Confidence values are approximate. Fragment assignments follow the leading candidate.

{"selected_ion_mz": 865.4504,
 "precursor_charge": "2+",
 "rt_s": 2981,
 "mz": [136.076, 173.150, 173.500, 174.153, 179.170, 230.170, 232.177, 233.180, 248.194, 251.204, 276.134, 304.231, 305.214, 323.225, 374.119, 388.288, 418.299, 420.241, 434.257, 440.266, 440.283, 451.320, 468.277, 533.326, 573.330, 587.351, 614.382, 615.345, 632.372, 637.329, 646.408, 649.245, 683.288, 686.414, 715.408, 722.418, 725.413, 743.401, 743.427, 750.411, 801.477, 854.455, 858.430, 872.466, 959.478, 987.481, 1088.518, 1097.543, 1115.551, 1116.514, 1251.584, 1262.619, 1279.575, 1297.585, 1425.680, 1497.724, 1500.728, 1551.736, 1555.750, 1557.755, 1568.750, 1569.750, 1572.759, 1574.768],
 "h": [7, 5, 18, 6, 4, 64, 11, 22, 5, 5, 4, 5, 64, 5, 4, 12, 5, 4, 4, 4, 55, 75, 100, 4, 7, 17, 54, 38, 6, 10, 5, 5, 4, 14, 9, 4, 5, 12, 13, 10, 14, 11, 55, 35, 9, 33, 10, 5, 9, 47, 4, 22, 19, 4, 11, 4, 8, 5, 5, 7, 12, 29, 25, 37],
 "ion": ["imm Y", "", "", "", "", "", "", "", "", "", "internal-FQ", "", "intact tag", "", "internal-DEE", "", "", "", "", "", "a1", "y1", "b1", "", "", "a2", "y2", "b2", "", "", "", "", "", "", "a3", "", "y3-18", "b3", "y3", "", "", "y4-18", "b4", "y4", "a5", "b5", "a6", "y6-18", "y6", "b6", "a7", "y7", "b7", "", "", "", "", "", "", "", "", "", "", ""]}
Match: [+304.2071]-YFQDEEYK[+304.2071]
Posterior probability: 99%
Formula: C68[13C]14H118N12[15N]4O24
Precursor error: +0.4 ppm
From protein: Synaptic vesicle glycoprotein 2B (Sv2b, Q63564)
Species: Rattus norvegicus
Measured neutral mass: 1728.886 Da

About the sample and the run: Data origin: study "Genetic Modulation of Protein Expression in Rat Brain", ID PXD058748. Species: Rattus norvegicus. Conditions of this sample: material: whole brain. The peptides result from digestion with trypsin. The fragmentation method was HCD, and the measurements were made on Orbitrap Fusion.